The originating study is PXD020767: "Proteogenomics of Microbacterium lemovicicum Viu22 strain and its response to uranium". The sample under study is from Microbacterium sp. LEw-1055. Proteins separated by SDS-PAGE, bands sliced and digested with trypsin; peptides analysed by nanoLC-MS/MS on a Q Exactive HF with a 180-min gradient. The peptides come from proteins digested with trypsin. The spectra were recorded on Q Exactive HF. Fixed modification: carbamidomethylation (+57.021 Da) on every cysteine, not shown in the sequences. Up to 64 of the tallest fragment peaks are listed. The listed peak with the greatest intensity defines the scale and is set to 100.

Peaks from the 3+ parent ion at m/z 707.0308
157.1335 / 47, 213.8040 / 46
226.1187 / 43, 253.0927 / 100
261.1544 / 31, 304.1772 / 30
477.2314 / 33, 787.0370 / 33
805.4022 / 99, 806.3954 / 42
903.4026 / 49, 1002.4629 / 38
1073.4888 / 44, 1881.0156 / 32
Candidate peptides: {"AIHDHEEAVALKNTLESNK": "90%"}
Chemical formula: C90H147N27O32 | Calculated monoisotopic mass: 2118.0705 Da | Matched intensity: 71% | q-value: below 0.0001 | Order taken from the database: A1-A8, L11-K12, N13-L15, E16-S17, N18-K19
Ion assignments: 253.09 is internal HD, 805.40 is y(7)+, 903.40 is b(8)+, 157.13 is a(2)+, 1073.49 is b(10)+, 1002.46 is b(9)+, 477.23 is y(4)+, 261.15 is y(2)+, 304.18 is b(3)-H2O+